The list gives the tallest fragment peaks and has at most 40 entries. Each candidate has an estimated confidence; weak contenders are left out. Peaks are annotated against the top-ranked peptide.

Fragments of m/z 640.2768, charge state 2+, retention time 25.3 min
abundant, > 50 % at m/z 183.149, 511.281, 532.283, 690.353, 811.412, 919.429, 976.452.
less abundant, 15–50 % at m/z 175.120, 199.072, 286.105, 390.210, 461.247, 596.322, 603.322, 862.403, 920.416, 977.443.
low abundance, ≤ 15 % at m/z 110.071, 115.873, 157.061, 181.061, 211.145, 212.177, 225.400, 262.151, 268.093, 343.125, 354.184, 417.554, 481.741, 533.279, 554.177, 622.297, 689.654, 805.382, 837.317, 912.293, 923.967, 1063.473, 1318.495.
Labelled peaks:
ion	m/z
y1 +R	175.120
y2 +S	262.151
y4 +GA	390.210
y5 +A	461.247
y6 +A	532.283
y7 +A	603.322
y8 +S	690.353
y9 +D	805.382
y10 +G	862.403
y11 +G	919.429
y12 +G	976.452
y13 +S	1063.473
b2-H2O	199.072
b3-H2O	286.105
b4-H2O	343.125
ID: [Acetyl]-SSSGGGDSAAAGASR
Reliability: 99%
Modifications: acetylation on the N-terminus
Molecular formula: C47H78N18O24
Mass error: -3.6 ppm
Matched intensity: 52%
Protein match: Glycine dehydrogenase (decarboxylating), mitochondrial (GLDC, P23378)
Protein's organism: Homo sapiens
Neutral mass: 1278.539 Da

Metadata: Organism: Homo sapiens. The sample: method: Q Exactive, LC-MS/MS. Fragmentation used: HCD.